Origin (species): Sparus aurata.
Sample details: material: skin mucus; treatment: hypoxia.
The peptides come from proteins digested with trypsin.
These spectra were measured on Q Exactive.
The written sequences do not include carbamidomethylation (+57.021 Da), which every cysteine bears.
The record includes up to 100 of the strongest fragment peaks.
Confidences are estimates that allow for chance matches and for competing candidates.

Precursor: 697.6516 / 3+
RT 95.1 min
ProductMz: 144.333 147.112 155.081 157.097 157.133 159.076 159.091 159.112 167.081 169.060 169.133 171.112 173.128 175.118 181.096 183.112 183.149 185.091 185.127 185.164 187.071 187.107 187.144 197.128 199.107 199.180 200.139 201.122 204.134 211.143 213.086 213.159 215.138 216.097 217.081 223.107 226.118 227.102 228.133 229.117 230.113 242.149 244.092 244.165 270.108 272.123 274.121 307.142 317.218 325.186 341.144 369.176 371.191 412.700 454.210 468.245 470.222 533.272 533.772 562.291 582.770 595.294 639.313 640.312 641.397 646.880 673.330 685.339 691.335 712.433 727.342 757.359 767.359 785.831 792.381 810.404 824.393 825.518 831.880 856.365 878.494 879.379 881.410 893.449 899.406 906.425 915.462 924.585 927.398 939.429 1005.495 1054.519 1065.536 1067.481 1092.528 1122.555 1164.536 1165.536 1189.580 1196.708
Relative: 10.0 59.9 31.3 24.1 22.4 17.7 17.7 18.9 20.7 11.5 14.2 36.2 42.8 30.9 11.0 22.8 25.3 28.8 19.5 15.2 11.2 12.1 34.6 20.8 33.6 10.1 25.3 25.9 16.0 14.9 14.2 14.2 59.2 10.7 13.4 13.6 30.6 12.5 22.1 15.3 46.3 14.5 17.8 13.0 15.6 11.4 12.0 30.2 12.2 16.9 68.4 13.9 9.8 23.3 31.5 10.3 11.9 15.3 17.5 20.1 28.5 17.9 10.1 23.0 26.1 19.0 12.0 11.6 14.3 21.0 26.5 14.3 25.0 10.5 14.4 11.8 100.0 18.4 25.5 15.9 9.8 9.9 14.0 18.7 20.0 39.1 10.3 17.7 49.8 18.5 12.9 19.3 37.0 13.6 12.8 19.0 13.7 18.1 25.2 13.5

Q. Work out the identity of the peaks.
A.
| m/z | ion |
|---|---|
| 147.112 | y1 |
| 226.118 | int APG |
| 244.092 | int GAD |
| 272.123 | int PSS |
| 307.142 | y2 |
| 341.144 | int PGAD |
| 371.191 | int PSSV |
| 412.700 | y7(2+) |
| 454.210 | y3 |
| 582.770 | y11(2+) |
| 639.313 | b5 |
| 640.312 | y5 |
| 727.342 | y6 |
| 824.393 | y7 |
| 856.365 | b7 |
| 899.406 | a8 |
| 927.398 | b8 |
| 939.429 | y8 |
| 1067.481 | y10 |
| 1164.536 | y11 |
| 1165.536 | y11+i |

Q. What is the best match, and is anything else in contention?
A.
  KFFSEGCAPGADPSSVFCK [near certain]